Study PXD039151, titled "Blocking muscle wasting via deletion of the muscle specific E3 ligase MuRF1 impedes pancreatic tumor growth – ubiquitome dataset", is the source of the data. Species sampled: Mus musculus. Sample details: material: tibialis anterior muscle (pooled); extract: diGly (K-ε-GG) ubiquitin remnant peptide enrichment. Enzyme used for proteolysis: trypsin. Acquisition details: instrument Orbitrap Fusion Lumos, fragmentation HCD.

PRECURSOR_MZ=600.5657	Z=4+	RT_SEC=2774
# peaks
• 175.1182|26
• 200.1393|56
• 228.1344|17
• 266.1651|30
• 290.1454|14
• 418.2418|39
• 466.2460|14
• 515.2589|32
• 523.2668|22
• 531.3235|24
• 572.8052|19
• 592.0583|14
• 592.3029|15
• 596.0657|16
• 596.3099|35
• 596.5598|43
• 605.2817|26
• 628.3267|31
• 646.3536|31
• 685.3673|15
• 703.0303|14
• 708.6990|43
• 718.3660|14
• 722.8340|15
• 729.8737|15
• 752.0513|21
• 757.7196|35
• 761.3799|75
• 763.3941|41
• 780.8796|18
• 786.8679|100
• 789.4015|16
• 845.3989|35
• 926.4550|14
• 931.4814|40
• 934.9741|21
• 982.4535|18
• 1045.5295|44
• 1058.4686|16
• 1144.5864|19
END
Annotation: y1 175.1182, y2 290.1454, y3 418.2418, y4 531.3235, y4++ 266.1651, y5 646.3536, y6 761.3799, y8 931.4814, y8++ 466.2460, y9 1045.5295, y9++ 523.2668, y10 1144.5864, y10++ 572.8052, y12++ 729.8737, y18+++ 708.6990, y19+++ 757.7196, b10++ 628.3267, b13++ 763.3941, b16++ 934.9741, b16-NH3++ 926.4550, p-H2O++++ 596.0657, p-NH3++++ 596.3099, int QV-CO 200.1393, int QV 228.1344, p-NH3++++ M+1 596.5598
Leading candidate: KFTGIKHEWQVNGLDDIKDR (0.99)
Molecular formula: C107H167N31O32
Bonds covered: 13 of 19
Protein's organism: Mus musculus
Residues the ladder does not order: T3-E8, W9-Q10